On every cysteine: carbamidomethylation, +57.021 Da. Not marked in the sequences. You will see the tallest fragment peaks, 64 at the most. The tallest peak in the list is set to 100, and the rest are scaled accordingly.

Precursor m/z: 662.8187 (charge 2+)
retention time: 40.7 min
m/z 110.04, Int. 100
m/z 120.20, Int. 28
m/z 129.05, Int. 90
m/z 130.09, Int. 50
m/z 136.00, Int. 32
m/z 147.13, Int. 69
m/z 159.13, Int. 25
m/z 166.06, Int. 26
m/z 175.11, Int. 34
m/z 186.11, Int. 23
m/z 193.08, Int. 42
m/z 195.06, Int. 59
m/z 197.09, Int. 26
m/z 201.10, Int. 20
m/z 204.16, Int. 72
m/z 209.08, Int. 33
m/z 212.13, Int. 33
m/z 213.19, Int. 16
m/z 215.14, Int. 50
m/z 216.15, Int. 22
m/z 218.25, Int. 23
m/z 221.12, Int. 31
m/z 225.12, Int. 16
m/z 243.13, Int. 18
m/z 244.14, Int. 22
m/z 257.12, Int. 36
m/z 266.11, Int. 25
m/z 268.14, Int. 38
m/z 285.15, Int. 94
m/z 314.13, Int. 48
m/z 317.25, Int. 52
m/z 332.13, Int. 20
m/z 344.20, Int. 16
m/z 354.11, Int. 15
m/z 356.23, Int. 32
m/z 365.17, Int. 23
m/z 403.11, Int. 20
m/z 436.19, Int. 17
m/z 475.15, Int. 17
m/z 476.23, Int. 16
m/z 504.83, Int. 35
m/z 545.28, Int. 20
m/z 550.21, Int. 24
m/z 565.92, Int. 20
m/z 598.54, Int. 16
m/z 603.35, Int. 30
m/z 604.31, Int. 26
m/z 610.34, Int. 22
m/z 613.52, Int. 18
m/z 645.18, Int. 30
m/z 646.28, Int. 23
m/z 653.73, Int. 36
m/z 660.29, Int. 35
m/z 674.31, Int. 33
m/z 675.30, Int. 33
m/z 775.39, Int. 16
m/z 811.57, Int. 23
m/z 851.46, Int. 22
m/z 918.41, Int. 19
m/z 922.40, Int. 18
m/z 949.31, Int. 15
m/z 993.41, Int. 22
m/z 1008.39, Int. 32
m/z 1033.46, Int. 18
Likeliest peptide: HGHAFN[Deamidated]DLDLGK, probability 0.98
Molecular formula: C58H85N17O19; Precursor mass error: +1.6 ppm; Matched intensity: 37%; Precursor neutral mass: 1323.623 Da; Residues the ladder does not order: H1-G2, L8-D9
Peaks accounted for: y1 147.13, y2 204.16, y3 317.25, y5 545.28, y6 660.29, y7 775.39, y8 922.40, y9 993.41, y10 2+ 565.92, b2 195.06, b3 332.13, b4 403.11, b5 550.21, b9 1008.39, b9 2+ 504.83, y1-H2O 129.05, y2-H2O 186.11, b3-H2O 314.13, precursor-H2O 2+ 653.73, Imm-F 120.20

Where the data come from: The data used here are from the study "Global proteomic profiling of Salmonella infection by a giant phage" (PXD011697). Origin (species): Salmonella phage SPN3US. Sample details: material: cells; medium: M9CA medium with glucose. The proteins had been digested by trypsin. Acquisition instrument: Orbitrap Fusion Lumos. Expect fragment mass errors of up to 0.5 m/z.